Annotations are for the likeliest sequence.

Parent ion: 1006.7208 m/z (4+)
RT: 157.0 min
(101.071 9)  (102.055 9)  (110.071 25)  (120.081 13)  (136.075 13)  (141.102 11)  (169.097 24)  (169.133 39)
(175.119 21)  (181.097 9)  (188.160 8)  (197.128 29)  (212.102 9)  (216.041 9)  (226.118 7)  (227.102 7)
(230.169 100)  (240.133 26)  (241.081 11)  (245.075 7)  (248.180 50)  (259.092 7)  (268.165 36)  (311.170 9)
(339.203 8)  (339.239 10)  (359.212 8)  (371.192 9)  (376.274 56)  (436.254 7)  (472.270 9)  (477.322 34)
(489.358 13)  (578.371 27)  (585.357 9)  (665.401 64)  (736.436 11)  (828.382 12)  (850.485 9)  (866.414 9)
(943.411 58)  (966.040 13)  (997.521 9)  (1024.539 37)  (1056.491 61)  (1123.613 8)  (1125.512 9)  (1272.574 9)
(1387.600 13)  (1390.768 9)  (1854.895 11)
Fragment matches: 376.274 is y1 +K(tmt), 477.322 is y2 +T, 578.371 is y3 +T, 665.401 is y4 +S, 736.436 is y5 +A, 850.485 is y6 +N, 1024.539 is y8 +SS, 1123.613 is y9 +V, 1390.768 is y12 +PVA, 472.270 is b3 +(tmt)-AGN, 585.357 is b4 +L, 828.382 is b5 +Y(ph), 943.411 is b6 +D, 1056.491 is b7 +I, 1272.574 is b9 +SE, 1387.600 is b10 +D, 1125.512 is b8-H2O, 141.102 is int. PA-CO, 169.097 is int. PA, 169.133 is int. PV-CO, 197.128 is int. PV, 226.118 is int. QP, 240.133 is int. PAA, 245.075 is int. ED, 268.165 is int. APV, 339.203 is int. AAPV, 371.192 is int. LQE, 436.254 is int. PAAPV, 101.071 is immonium Q, 102.055 is immonium E, 136.075 is immonium Y, 216.041 is immonium Y(ph), 230.169 is whole tag
Sequences that fit:
1) (tmt)-AGNLY(ph)DISEDNS(ph)LQELDQPAAPVAVSSNASTTK(tmt) [90%]
Mods: a TMT 6/10/11-plex tag on the N-terminus, phosphorylation on Y5, phosphorylation on S12 and a TMT 6/10/11-plex tag on K33; Formula: C159[13C]8H271N41[15N]2O67P2; Theoretical neutral mass: 4022.8805 Da; Intensity explained: 76%; Bonds covered: 16 of 32; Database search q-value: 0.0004; From protein: Glutamate receptor ionotropic, NMDA 2B (Grin2b, Q01097); Observed mass: 4022.854 Da; Order not fixed by the main ion series: A1-N3, S8-E9, N11-A21, P22-A24

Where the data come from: Material from Mus musculus was analysed. Conditions of this sample: method: TMT labelled, phosphopeptide enrichment, LC-MS/MS; extract: phosphotyrosine enrichment. enzyme=trypsin. Ions fragmented via HCD.